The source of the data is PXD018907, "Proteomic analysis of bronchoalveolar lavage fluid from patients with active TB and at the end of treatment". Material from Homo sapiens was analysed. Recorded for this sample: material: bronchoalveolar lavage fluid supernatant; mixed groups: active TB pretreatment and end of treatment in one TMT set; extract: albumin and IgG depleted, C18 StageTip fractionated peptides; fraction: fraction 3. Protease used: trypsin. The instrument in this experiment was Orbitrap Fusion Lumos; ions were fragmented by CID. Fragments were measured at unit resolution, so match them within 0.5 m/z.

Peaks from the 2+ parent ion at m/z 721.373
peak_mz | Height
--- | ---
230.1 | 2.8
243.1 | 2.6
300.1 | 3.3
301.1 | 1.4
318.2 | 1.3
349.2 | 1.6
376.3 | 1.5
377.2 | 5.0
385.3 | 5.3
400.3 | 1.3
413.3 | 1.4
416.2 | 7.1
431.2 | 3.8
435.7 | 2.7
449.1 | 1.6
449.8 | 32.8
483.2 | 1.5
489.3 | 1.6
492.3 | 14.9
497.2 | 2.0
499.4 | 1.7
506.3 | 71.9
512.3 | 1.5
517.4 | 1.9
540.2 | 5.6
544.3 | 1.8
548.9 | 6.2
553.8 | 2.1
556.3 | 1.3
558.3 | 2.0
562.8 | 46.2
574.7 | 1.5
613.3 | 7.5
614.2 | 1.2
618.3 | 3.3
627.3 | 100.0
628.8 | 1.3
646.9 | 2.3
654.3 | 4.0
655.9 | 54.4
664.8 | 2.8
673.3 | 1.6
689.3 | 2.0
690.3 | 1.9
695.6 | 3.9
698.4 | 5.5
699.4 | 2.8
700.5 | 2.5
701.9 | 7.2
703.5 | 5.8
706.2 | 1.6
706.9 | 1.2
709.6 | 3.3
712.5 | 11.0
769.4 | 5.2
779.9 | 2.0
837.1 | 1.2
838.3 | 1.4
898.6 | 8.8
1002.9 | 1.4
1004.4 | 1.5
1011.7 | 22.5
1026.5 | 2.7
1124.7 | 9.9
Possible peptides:
* [TMT6plex]-ADTHDEILEGL, 0.99
Formula: C59[13C]4H101N14[15N]O23
Theoretical neutral mass: 1440.7299 Da
Matched intensity: 73%
Bond coverage: 8 of 10
Source protein: Alpha-1-antitrypsin (SERPINA1, P01009)
Residues: 94-104
Precursor neutral mass: 1440.731 Da
Peptide ends: one end was not made by the enzyme
Identified fragments: 300.1 = y3-H2O | 416.2 = b2 | 431.2 = y4 | 449.8 = b6++ | 506.3 = b7++ | 562.8 = b8++ | 627.3 = b9++ | 654.3 = b4 | 655.9 = b10++ | 712.5 = prec-H2O++ | 769.4 = b5 | 898.6 = b6 | 1011.7 = b7 | 1026.5 = y9 | 1124.7 = b8